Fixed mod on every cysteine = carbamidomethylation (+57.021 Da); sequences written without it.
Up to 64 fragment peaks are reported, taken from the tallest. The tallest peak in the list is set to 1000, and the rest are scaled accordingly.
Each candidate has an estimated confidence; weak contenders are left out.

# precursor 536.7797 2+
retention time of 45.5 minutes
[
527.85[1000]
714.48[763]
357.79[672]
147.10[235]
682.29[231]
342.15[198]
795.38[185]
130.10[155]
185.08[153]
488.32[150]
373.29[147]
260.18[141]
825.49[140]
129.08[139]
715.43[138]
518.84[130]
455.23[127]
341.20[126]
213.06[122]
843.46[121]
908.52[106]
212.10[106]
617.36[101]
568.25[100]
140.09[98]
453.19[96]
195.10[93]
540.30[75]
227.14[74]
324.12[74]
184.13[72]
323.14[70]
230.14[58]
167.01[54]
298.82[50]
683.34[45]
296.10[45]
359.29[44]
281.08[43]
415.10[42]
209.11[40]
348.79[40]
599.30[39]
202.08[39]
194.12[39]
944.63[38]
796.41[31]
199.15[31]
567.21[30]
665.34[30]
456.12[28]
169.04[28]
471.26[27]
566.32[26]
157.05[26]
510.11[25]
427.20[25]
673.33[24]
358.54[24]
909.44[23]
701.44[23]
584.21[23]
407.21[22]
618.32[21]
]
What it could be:
#1 QTEPEDLLK: very strong, 99%
PTMs: none
Formula: C46H77N11O18
Precursor error: +0.0 ppm
Bond coverage: 8 of 8
Neutral mass: 1071.545 Da
Order not shown by the fragments: none
What each peak is:
- 147.10: y1
- 260.18: y2
- 373.29: y3
- 488.32: y4
- 617.36: y5
- 714.48: y6
- 357.79: y6^2+
- 843.46: y7
- 944.63: y8
- 230.14: b2
- 359.29: b3
- 129.08: y1-18
- 130.10: y1-17
- 471.26: y4-17
- 599.30: y5-18
- 825.49: y7-18
- 212.10: b2-18
- 213.06: b2-17
- 341.20: b3-18
- 342.15: b3-17
- 567.21: b5-18
- 568.25: b5-17
- 682.29: b6-18
- 795.38: b7-18
- 908.52: b8-18
- 202.08: a2
- 527.85: prec-18^2+
- 618.32: y5 isotope
- 715.43: y6 isotope

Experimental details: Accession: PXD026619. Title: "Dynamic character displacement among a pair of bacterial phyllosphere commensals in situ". The study covers Rhizobium sp. Leaf68 and Sphingomonas sp. Leaf257. Cell pellets lysed in urea with sonication, reduced, alkylated, trypsin digested, C18 desalted; analysed by nanoUPLC on Orbitrap Fusion Tribrid, 3% ACN/0.1% FA resolubilization. The protease used was trypsin. Data were collected with HCD fragmentation on Orbitrap Fusion. Fragments were measured at unit resolution, so match them within 0.5 m/z.